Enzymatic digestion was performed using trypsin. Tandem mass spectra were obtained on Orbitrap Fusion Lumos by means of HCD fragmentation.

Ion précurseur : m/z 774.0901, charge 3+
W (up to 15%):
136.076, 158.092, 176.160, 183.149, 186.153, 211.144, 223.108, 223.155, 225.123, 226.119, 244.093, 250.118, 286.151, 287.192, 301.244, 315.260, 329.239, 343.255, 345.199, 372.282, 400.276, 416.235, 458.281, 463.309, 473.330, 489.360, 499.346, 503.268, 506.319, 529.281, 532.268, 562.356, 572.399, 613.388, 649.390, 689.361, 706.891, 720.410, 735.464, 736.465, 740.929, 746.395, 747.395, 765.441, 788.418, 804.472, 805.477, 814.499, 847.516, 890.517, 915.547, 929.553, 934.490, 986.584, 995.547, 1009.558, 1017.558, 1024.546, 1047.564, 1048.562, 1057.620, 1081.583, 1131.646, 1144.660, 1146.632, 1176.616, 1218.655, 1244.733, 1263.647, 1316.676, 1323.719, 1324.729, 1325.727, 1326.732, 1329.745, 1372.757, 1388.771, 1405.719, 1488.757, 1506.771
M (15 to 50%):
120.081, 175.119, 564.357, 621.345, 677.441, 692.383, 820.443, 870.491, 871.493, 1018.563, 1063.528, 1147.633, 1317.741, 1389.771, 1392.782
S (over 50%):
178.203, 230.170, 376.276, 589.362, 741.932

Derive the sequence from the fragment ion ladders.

In neutral form, the 3+ precursor at m/z 774.0901 has a mass of 2319.248 Da.

From the C-terminus, the y series, with water plus one proton (19.018) as its origin:
y1 376.276: +357.258 = K(+229.16)
y2 463.309: +87.033 = S
y3 564.357: +101.048 = T
y4 677.441: +113.084 = L/I
y5 814.499: +137.058 = H
y6 915.547: +101.048 = T
y7 986.584: +71.037 = A
y8 1057.620: +71.036 = A
y9 1144.660: +87.040 = S
Spacing between the final y ion and MH+: 1175.60 = unidentified residues

With a proton (1.007) as the starting point, the b ladder from the N-terminus reads:
b1 343.255: +342.248 = L/I with the terminal +229.16
b2 506.319: +163.064 = Y
b3 621.345: +115.026 = D
b4 692.383: +71.038 = A
b5 820.443: +128.060 = Q
b6 934.490: +114.047 = N
b7 1063.528: +129.038 = E
b8 1176.616: +113.088 = L/I
b9 1263.647: +87.031 = S
b11 1405.719: +142.072 = possibly A + A
b12 1506.771: +101.052 = T

We match the spectrum to (tmt)-IYDAQNELSAATHLTSK(tmt), calculated mass 2319.248 Da. The masses do not tell L from I, so that choice is not read from the ladders.

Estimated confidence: 99%
Fragment matches:
ion	m/z
imm. Y	136.076
y2-H2O 2+	223.155
whole tag	230.170
a1	315.260
b1	343.255
y1	376.276
y6 2+	458.281
y2	463.309
b2	506.319
y3	564.357
b3	621.345
y4	677.441
b4	692.383
y5	814.499
b5	820.443
y6	915.547
b6	934.490
y7	986.584
y8	1057.620
b7	1063.528
y9	1144.660
b8	1176.616
b9	1263.647
b10-H2O	1316.676
b11	1405.719
b12-H2O	1488.757
b12	1506.771
Looks chimeric with: (tmt)-GIVNEQFLLQR (2+), giving y1 175.119, b2 400.276, b3 499.346, b4 613.388, y6 804.472, b6 870.491, b7 1017.558, y8 1047.564, y9 1146.632